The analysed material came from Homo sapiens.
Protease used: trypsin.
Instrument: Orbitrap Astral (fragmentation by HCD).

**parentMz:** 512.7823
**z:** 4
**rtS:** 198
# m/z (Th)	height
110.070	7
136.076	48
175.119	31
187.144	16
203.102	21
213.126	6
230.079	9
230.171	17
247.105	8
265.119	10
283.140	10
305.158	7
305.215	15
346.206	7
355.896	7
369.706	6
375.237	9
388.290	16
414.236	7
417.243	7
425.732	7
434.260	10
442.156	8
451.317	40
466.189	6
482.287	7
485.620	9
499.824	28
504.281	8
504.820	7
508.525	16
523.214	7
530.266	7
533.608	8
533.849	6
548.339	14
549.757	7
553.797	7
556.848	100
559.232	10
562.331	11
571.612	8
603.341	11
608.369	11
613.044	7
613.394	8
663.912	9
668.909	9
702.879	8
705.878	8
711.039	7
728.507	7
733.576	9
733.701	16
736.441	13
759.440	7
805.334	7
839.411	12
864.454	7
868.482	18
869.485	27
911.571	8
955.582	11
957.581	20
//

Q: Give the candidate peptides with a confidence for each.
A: TEGDGVYTLNDK[TMTpro]K[TMTpro] (high, 99%)

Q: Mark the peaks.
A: 556.848: y4++, 136.076: imm. Y, 451.317: y1, 499.824: y3++, 203.102: a2, 508.525: precursor-NH3++++, 305.215: tag ion, 548.339: y4-NH3++, 736.441: y7-H2O++, 559.232: b6, 663.912: y6++, 442.156: b5-H2O, 613.394: y5++, 805.334: b8-H2O

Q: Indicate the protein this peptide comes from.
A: Haptoglobin (HP, P00738), residues 60 to 72 (other genes whose proteins hold it: 1).

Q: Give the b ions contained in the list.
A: b6.